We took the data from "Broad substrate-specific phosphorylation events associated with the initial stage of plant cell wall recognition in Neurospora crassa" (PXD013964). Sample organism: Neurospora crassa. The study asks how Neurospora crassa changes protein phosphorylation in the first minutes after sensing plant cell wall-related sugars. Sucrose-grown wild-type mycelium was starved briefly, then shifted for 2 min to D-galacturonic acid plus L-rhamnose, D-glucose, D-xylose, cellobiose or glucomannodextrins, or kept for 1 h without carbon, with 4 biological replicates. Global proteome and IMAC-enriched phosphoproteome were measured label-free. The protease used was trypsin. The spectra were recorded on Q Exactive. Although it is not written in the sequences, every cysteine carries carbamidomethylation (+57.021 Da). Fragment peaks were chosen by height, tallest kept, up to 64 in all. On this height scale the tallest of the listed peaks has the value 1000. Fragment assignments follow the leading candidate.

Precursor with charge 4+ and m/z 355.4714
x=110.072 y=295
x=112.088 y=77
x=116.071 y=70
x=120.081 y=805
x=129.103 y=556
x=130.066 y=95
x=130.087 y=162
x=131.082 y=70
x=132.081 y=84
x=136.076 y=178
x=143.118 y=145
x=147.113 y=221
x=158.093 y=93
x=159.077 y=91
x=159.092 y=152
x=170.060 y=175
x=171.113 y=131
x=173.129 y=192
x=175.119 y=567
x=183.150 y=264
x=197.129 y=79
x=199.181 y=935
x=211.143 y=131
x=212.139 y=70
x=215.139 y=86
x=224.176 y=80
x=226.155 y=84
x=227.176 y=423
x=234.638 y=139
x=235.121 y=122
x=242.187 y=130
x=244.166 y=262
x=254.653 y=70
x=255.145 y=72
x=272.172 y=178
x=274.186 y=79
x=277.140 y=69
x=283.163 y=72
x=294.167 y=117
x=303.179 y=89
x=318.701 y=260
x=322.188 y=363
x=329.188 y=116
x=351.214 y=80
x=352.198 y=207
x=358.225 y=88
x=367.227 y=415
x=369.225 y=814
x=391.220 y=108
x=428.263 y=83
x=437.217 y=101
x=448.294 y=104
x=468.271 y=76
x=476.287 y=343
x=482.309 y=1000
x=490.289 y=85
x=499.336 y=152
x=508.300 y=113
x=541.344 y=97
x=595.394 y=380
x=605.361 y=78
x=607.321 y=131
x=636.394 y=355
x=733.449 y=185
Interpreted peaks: y1 at 147.113, y2 at 244.166, y4 at 499.336, y5 at 636.394, y5²⁺ at 318.701, y6 at 733.449, y6²⁺ at 367.227, b2 at 242.187, b4 at 476.287, y1-H2O at 129.103, y1-NH3 at 130.087, y2-H2O at 226.155, y4-NH3 at 482.309, b2-H2O at 224.176, a4 at 448.294, precursor-NH3⁴⁺ at 351.214, internal-PHR at 391.220, internal-PHRV at 490.289, imm H at 110.072, imm R-NH3 at 112.088, imm F at 120.081
Suggested sequence: KLSFPLPHRVPK (secure)
Modifications: none | Formula: C68H111N19O14 | Share of listed intensity explained: 43% | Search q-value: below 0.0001 | Order not shown by the fragments: K1-L2, S3-F4, P5-L6, R9-V10